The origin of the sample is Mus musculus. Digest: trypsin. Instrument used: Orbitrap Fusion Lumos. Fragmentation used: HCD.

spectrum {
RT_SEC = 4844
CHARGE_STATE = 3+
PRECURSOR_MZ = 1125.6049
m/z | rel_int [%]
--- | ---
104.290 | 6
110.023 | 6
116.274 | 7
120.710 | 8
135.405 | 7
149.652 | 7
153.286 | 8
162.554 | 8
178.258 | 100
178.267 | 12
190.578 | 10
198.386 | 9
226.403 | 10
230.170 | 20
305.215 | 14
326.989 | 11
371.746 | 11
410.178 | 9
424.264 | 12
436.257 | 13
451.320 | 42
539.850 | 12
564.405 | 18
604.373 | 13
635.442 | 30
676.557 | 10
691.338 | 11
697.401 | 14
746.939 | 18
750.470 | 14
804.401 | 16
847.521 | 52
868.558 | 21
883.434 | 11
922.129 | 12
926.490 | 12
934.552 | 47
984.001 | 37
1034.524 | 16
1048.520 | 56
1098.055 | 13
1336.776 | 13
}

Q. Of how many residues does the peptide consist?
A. Length: 22 residues.

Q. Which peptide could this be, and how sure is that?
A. [TMTpro]-MK[TMTpro]PIEEGVEDDDEVFVSPDALK[TMTpro]
Conf.: 99%
Lower-ranked matches: none found

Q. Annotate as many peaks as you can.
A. 451.320: y1, 564.405: y2, 635.442: y3, 750.470: y4, 847.521: y5, 424.264: y5²⁺, 934.552: y6, 436.257: b1, 868.558: b2, 539.850: b4²⁺, 604.373: b5²⁺, 1336.776: b6, 697.401: b7²⁺, 746.939: b8²⁺, 926.490: b11²⁺, 984.001: b12²⁺, 1048.520: b13²⁺, 1098.055: b14²⁺, 305.215: intact tag

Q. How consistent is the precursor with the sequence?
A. The theoretical value, m/z 1125.6001, yields a relative error of +4.3 ppm.